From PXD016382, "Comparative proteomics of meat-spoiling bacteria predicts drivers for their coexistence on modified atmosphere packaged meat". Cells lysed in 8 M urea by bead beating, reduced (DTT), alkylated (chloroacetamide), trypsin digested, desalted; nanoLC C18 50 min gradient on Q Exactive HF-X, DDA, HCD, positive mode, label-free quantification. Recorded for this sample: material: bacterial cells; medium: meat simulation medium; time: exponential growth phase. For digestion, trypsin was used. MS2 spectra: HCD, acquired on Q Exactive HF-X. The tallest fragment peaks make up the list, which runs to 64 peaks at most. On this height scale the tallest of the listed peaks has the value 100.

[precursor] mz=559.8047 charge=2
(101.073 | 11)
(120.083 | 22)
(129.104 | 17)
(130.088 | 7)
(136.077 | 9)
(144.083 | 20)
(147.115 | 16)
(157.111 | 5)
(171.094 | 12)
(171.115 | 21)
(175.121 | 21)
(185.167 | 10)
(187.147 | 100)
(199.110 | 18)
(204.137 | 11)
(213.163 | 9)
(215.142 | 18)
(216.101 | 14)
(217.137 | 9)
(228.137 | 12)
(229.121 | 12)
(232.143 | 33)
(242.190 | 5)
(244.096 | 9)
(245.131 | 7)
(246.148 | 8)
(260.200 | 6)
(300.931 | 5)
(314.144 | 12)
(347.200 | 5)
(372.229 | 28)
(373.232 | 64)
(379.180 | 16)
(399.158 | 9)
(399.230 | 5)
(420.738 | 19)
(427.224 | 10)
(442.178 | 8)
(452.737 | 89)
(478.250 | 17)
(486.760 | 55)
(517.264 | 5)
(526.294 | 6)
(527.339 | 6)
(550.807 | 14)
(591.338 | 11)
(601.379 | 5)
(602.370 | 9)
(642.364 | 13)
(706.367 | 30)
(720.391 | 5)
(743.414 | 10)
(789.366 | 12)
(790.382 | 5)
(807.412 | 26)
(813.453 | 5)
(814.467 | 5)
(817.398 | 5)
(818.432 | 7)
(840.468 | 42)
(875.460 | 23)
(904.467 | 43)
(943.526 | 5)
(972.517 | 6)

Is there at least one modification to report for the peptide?
Yes (oxidation on M9).

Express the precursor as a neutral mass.
(m/z − 1.00728) × 2 = 1117.595 Da.

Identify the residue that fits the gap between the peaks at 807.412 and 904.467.
A residue mass of 97.053, that of proline (P), matches the observed gap of 97.055.

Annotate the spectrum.
a2 = 187.15, y8++ = 452.74, y8 = 904.47, y8-CH4SO = 840.47, y6 = 706.37, y7 = 807.41, y1 = 175.12, y8-CH4SO++ = 420.74, b2 = 215.14, y4 = 478.25, y3 = 379.18, y6-CH4SO = 642.36, y5 = 591.34, y7-CH4SO = 743.41, internal IPTD = 427.22, y5-CH4SO = 527.34, internal PTDLV = 526.29, y1-H2O = 157.11, y7-NH3 = 790.38

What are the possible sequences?
TIPTDLVGM(ox)R (99%)